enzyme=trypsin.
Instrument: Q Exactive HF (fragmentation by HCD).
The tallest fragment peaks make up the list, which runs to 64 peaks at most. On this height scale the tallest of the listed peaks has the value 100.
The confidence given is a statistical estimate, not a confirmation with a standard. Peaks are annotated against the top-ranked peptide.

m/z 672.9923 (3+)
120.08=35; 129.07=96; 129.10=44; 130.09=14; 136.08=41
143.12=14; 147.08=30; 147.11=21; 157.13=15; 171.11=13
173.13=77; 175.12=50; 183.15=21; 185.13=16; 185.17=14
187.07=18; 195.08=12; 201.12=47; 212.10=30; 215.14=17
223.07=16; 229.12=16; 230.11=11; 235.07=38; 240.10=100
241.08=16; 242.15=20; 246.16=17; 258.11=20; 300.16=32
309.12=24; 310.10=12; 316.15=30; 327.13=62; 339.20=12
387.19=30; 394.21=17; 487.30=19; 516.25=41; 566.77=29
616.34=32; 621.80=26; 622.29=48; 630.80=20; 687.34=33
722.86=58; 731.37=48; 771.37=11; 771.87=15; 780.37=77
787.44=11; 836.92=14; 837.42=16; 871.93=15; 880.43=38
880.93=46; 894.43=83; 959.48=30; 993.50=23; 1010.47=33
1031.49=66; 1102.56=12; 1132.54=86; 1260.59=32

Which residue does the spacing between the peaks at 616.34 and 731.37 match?
The match is aspartate (D): gap 115.03, residue mass 115.03.

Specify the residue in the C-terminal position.
Residue: arginine (R).

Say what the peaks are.
175.12,y1+ +R
246.16,y2+ +A
487.30,y4+ +LQ
616.34,y5+ +E
731.37,y6+ +D
894.43,y7+ +Y
1031.49,y8+ +H
516.25,y8++
1132.54,y9+ +T
566.77,y9++
1260.59,y10+ +Q
630.80,y10++
687.34,y11++ +L
722.86,y12++ +A
780.37,y13++ +D
836.92,y14++ +L
880.43,y15++ +S
258.11,b2+ +EQ
621.80,y10-H2O++
622.29,y10-NH3++
771.37,y13-H2O++
871.93,y15-NH3++
240.10,b2-H2O+
241.08,b2-NH3+
327.13,b3-H2O+
230.11,a2+
157.13,int. AL-CO
173.13,int. SL-CO
185.13,int. AL
187.07,int. DA
201.12,int. SL
229.12,int. LD
242.15,int. LQ
300.16,int. LDA
316.15,int. SLD
387.19,int. SLDA
136.08,imm(Y)
771.87,y13-H2O++ iso1
837.42,y14++ iso1
880.93,y15++ iso1

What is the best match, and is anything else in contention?
EQSLDALQTHYDELQAR
Estimated confidence: very high

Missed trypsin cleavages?
Missed cleavages: none.